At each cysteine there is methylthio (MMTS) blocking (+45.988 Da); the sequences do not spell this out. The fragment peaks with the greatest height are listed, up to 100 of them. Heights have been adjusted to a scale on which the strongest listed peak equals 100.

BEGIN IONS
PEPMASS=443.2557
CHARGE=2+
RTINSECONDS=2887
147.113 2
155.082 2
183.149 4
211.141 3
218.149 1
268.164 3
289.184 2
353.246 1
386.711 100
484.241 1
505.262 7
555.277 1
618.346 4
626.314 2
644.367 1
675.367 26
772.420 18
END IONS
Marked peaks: 147.113 y1, 218.149 y2, 289.184 y3, 505.262 y5, 618.346 y6, 675.367 y7, 772.420 y8, 386.711 y8++, 211.141 b2, 268.164 b3, 183.149 a2, 155.082 int. PG, 484.241 int. PGISE, 555.277 int. PGISEA
Suggested sequence: LPGISEAAK
ID confidence: very strong
Molecular formula: C39H68N10O13; Theoretical neutral mass: 884.4967 Da; Intensity explained: 98%; Neutral mass: 884.497 Da; Residues the ladder does not order: S5-E6

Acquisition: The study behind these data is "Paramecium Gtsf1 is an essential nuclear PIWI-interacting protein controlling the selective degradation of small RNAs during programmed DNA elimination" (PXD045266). The sample under study is from Paramecium triaurelia. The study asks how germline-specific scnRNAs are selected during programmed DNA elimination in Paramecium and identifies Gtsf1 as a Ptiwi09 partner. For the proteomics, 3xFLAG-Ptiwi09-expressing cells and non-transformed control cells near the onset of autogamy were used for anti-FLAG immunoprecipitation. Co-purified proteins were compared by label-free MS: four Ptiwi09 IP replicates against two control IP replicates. Conditions of this sample: strain: 51; material: whole cells; time: about 1.5 h before onset of autogamy; extract: anti-FLAG immunoprecipitation. Proteolytic enzyme: trypsin. The spectra were recorded on LTQ Orbitrap Elite.